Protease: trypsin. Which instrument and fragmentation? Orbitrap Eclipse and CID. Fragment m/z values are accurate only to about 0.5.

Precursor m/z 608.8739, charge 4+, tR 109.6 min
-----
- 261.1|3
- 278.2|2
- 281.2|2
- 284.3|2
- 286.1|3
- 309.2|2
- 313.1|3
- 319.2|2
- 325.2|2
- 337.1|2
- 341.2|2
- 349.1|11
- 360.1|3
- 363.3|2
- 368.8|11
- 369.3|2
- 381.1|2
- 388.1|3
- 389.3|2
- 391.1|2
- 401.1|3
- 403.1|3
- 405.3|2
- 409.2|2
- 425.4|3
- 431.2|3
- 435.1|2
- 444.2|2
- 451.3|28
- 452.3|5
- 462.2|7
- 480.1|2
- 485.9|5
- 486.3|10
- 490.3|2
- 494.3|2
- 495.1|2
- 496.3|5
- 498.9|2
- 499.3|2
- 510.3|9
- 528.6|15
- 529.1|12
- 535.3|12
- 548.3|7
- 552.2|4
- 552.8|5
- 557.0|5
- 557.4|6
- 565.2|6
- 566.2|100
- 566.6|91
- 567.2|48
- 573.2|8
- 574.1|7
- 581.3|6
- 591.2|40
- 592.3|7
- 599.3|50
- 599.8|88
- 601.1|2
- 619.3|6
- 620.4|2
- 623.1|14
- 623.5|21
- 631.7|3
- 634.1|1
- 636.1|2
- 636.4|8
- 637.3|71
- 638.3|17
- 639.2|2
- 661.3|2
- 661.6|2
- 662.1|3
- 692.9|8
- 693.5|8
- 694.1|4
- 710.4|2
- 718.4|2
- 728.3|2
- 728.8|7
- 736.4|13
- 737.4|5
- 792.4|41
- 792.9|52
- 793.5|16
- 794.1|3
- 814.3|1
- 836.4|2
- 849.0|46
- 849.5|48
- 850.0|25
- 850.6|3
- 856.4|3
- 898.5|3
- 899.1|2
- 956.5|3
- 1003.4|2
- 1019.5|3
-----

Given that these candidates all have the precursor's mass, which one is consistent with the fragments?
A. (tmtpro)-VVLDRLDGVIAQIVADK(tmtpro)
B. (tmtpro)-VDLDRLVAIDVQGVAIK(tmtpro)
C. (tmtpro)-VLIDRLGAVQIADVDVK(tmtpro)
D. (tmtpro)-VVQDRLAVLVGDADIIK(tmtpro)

A
Compare the matched b and y ions: 16 for A, 9 for B, 3 for C and 6 for D.

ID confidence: very strong, 99%
Fragment matches:
y4(2+): 368.8
y1: 451.3
y1 iso1: 452.3
y2-H2O: 548.3
y2: 566.2
y3-H2O: 619.3
b9(2+): 636.4
y3: 637.3
y3 iso1: 638.3
b10(2+): 692.9
y4: 736.4
y4 iso1: 737.4
b12(2+): 792.9
b13(2+): 849.0
y5: 849.5